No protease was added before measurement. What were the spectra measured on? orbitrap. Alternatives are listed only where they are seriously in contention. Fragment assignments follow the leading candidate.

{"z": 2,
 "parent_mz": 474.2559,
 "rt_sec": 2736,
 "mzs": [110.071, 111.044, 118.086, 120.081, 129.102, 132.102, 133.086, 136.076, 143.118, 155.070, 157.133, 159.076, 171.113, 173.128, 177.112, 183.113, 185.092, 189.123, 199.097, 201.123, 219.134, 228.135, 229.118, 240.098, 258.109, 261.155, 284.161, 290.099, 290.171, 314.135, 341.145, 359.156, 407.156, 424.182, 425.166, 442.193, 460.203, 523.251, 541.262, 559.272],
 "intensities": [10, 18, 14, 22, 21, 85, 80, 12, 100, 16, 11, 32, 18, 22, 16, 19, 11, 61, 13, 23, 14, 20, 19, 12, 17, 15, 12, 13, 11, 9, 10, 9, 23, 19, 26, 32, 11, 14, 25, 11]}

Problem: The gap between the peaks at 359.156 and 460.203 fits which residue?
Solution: The step is 101.047; threonine (T) has residue mass 101.048 and matches it.

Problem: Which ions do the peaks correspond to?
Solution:
132.102,y1 +L
189.123,y2 +G
290.171,y3 +T
258.109,b2 +QE
359.156,b3 +T
460.203,b4 +T
559.272,b5 +V
171.113,y2-H2O
240.098,b2-H2O
341.145,b3-H2O
442.193,b4-H2O
541.262,b5-H2O

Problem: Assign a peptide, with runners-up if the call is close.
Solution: QETTVVTGL
P(correct): 98%
Alternatives: none close